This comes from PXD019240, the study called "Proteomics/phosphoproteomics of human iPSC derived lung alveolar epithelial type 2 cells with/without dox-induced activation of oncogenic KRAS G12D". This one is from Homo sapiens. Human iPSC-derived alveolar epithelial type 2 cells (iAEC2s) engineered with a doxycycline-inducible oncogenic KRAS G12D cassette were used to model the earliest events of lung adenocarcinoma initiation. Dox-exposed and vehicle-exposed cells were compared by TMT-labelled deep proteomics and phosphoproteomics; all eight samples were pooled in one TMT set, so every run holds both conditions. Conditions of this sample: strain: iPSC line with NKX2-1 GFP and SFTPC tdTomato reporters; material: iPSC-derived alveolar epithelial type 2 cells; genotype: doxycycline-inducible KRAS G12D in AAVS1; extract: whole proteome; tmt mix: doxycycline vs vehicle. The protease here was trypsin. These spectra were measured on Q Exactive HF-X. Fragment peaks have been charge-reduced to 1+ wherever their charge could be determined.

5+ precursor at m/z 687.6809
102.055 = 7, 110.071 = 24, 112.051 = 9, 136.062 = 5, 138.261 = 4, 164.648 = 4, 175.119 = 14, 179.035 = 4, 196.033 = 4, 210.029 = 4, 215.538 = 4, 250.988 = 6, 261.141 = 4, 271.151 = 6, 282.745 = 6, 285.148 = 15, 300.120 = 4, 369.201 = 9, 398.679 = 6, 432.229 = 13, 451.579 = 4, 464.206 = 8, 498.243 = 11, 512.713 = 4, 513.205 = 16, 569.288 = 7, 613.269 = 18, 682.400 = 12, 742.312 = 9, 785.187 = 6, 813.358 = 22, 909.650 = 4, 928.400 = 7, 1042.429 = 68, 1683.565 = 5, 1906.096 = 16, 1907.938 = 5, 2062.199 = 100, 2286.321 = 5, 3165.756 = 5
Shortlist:
#1 (tmt)-SDHEDNDPSDVDQHSGSEAPNDDEDEGHR [90%]
Mods: a TMT 6/10/11-plex tag on the N-terminus
Elemental formula: C131[13C]4H197N42[15N]O63
Precursor mass error: +1.3 ppm
Explained intensity: 51%
Bonds covered: 10 of 28
Protein match: RNA polymerase-associated protein LEO1 (LEO1, Q8WVC0)
Order taken from the database: S1-D2, E4-D5, P8-D23, G27-H28
Peak assignments:
175.119	y1
369.201	y3
498.243	y4
613.269	y5
742.312	y6
432.229	b2
569.288	b3
285.148	b3 2+
813.358	b5
464.206	b6 2+
1042.429	b7
512.713	b7-H2O 2+
513.205	b7-NH3 2+
300.120	DPS internal
102.055	immonium E
110.071	immonium H